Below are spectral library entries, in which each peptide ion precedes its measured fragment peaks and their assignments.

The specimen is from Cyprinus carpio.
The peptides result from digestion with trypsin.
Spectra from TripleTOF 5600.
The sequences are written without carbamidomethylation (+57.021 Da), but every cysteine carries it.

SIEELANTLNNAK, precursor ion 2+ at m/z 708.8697
102.054 10.8 <imm. E>; 110.077 16.8; 120.082 10.8; 129.102 22.2 <y1-H2O>; 147.115 10.8 <y1>;
159.076 10.8; 173.127 66.5 <a2>; 201.122 27.5 <b2>; 211.110 16.2; 217.131 16.8;
228.132 22.2; 269.130 16.2; 317.149 16.2; 322.183 27.0; 330.168 16.2 <b3>;
332.193 16.8 <y3>; 360.148 22.5; 372.170 25.6; 415.206 16.2; 431.193 17.1;
441.208 27.5; 446.221 16.8; 446.262 27.5; 459.207 27.3 <b4>; 504.220 16.2;
544.294 16.2 <y10²⁺>; 559.313 16.2 <y5>; 583.313 16.2; 602.347 22.2; 611.268 21.6;
623.333 16.2; 624.308 22.2; 643.371 16.8; 660.380 37.7 <y6>; 678.332 16.2;
679.360 22.2; 701.420 38.1; 714.432 18.4; 725.346 16.2; 737.354 16.2;
774.416 82.7 <y7>; 815.333 16.2; 817.393 16.2; 828.434 16.2 <y8-NH3>; 845.443 100.0 <y8>;
857.392 11.4; 867.437 16.5; 897.379 20.6; 926.419 11.4; 931.403 13.1;
958.534 38.4 <y9>; 968.461 11.1; 982.439 16.2; 987.440 16.2; 1030.569 11.4;
1062.515 16.2; 1087.555 21.6 <y10>; 1152.448 10.8; 1175.575 10.8; 1183.509 16.2;
1208.602 10.8; 1216.606 77.3 <y11>; 1218.657 10.8; 1284.555 10.8; 1321.640 10.8;
1338.605 10.8; 1442.711 5.4; 1442.770 5.4; 1456.708 10.8; 1696.761 5.4;
1760.503 5.4; 1793.893 5.7
Confidence: near certain

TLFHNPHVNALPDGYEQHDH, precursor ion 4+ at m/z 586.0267
110.070 38.3 <imm. H>; 120.084 29.7; 129.111 18.7; 136.075 41.7 <imm. Y>; 156.075 26.0 <y1>;
173.128 15.1; 187.147 100.0 <a2>; 197.126 18.7 <b2-H2O>; 215.135 36.5 <b2>; 221.095 18.7;
252.108 18.7 <internal HN>; 253.093 30.5 <y2-H2O>; 270.118 18.7; 271.107 25.4 <y2>; 285.134 56.2 <internal FH>;
324.132 19.1 <y5-H2O²⁺>; 364.125 22.0; 385.685 21.3; 387.171 23.6; 399.180 30.1;
408.159 26.5 <y3>; 424.216 41.9 <b7²⁺>; 448.230 22.0 <internal NPHV>; 459.224 29.5; 510.192 18.7 <internal EQHD>;
519.194 29.7 <y4-NH3>; 519.258 18.7; 530.767 37.5 <b9²⁺>; 604.367 15.1; 613.299 26.0 <b5>;
622.830 33.8 <b11²⁺>; 632.348 15.1 <internal PHVNAL>; 633.287 28.3; 633.343 18.9; 665.260 56.4 <y5>;
666.273 4.4; 699.331 24.7; 704.381 14.7; 710.354 14.7 <b6>; 730.269 18.9;
732.343 18.7; 757.879 14.7; 828.311 22.4 <y6>; 846.405 41.0; 885.346 22.9 <y7>;
917.440 14.7; 918.420 15.1; 918.491 11.0; 942.358 41.1; 943.388 11.0;
960.352 14.7; 1000.378 33.0 <y8>; 1030.523 19.8; 1061.568 18.8; 1066.592 7.7;
1080.416 14.7 <y9-NH3>; 1097.427 54.1 <y9>; 1098.376 11.0; 1103.533 7.3; 1106.518 7.3;
1131.566 80.2 <b10>; 1131.600 15.1; 1138.575 7.3; 1189.740 7.3; 1244.644 18.3 <b11>;
1244.748 7.3; 1245.667 22.0; 1477.690 3.7; 1578.718 3.7; 1578.836 3.7;
1603.517 3.7; 1639.754 3.7; 1729.779 3.9
Confidence: near certain